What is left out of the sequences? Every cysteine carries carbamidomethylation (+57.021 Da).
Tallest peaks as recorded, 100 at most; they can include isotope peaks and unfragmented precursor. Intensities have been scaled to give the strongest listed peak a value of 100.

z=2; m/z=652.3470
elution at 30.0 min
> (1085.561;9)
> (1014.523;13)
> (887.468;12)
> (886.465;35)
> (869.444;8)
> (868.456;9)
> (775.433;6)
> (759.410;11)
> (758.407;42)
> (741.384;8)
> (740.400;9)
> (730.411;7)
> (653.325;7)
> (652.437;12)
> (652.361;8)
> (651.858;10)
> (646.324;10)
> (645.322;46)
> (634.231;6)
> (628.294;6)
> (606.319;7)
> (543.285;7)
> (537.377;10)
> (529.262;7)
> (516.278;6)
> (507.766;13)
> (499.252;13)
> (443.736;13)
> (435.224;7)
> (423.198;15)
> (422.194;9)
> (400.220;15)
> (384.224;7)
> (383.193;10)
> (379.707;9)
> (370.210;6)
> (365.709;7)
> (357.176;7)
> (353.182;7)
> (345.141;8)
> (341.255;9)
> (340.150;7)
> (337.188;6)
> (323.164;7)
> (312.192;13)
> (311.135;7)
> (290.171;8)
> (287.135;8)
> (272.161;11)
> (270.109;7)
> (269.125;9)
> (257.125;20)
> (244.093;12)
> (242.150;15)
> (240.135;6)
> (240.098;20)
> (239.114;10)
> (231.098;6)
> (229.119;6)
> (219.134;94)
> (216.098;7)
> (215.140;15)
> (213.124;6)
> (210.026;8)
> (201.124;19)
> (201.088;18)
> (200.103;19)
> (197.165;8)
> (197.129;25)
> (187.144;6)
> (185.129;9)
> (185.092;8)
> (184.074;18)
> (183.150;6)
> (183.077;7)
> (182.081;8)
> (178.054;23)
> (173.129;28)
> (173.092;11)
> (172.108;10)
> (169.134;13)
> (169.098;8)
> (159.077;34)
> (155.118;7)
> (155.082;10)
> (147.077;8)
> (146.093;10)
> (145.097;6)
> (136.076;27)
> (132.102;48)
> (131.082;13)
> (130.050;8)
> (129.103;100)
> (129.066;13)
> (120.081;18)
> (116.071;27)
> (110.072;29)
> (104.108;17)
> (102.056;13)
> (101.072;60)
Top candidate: KTATNELQQASL 0.99
Mods: none
Error: +1.2 ppm
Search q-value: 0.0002
Order not shown by the fragments: K1-N5
Interpreted peaks: y1 132.102, y2 219.134, y3 290.171, b5 516.278, b6 645.322, b6²⁺ 323.164, b7 758.407, b7²⁺ 379.707, b8 886.465, b8²⁺ 443.736, b9 1014.523, b9²⁺ 507.766, b10 1085.561, b10²⁺ 543.285, y2-H2O 201.124, y3-H2O 272.161, y4-H2O 400.220, y5-NH3 529.262, b2-NH3 213.124, b4-H2O 384.224, b5-NH3 499.252, b6-NH3 628.294, b7-H2O 740.400, b7-NH3 741.384, b8-H2O 868.456, b8-NH3 869.444, b8-NH3²⁺ 435.224, a7 730.411, internal ATN-H2O 269.125, internal ATN 287.135, internal TNE 345.141, internal NEL 357.176, internal LQQ 370.210, imm Q 101.072, imm E 102.056, b6+i 646.324, b7+i 759.410, b8+i 887.468

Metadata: The analysed material came from Macrostomum lignano. Conditions of this sample: strain: DV1; material: tail tissue; extract: deglycosylated. Protease for the digest: Lys-N. The fragmentation method was HCD, and the measurements were made on Q Exactive.